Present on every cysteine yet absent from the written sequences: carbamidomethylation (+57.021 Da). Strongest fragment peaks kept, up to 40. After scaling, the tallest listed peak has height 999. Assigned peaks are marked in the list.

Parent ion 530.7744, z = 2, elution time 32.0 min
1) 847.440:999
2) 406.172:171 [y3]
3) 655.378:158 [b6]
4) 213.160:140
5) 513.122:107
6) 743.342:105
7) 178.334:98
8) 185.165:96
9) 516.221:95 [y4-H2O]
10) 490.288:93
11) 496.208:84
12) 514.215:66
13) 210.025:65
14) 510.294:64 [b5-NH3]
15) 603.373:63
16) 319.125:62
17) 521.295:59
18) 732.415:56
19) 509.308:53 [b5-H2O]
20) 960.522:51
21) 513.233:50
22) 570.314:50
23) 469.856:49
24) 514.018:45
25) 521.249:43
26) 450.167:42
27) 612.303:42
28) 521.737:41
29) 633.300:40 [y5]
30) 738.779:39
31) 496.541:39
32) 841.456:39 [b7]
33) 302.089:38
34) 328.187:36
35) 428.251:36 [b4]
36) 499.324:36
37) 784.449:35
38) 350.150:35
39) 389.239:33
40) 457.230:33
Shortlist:
- ISQVVQWSN | 0.55
Neutral mass: 1059.534 Da

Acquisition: Species sampled: Staphylococcus aureus. Live cells labelled with biotinylated probes (2 µM) or DMSO, lysed in RIPA, streptavidin enrichment, on-bead trypsin digestion, C18 cleanup; nanoLC C18 60 min gradient, Orbitrap Exploris 480 DDA Top20; Proteome Discoverer 2.5. Conditions of this sample: strain: USA300 JE2; material: cells; medium: tryptic soy agar with 100 mM MgCl2; time: 24 h growth; extract: streptavidin enrichment of probe-labelled proteins. Proteolysis: trypsin. The experiment used CID for fragmentation.